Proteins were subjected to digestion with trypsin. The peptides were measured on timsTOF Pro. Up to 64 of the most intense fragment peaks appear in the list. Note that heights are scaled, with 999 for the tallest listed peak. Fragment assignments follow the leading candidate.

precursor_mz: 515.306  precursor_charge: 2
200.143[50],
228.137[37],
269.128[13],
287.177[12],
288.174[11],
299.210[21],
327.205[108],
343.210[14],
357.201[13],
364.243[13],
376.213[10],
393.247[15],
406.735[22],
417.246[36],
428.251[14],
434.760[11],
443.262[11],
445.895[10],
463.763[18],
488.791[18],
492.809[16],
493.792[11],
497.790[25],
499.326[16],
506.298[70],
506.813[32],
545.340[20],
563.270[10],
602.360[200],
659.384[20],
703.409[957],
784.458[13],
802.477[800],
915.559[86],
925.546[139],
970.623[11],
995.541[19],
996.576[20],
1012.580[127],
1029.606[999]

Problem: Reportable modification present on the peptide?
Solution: The answer is no.

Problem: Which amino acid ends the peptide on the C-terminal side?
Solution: It is arginine (R).

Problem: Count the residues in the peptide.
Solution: 9 residues in total.

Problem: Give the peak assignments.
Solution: y3+ 417.246; y4+ 545.340; y5+ 602.360; y6+ 703.409; y7+ 802.477; y8+ 915.559; b2+ 228.137; b3+ 327.205; b4+ 428.251; y7-H2O+ 784.458; a2+ 200.143; a3+ 299.210; precursor-H2O++ 506.298; precursor+ 1029.606

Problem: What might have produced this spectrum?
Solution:
- NLVTGKIER - very high

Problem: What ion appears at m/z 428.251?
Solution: At m/z 428.251 the ion is b4+, which denotes the first 4 residues (NLVT), charge 1+.

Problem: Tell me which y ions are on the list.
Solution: y3, y4, y5, y6, y7 and y8.

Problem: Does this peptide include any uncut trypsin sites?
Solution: Yes, 1: after K6.

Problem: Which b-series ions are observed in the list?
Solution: b2, b3 and b4.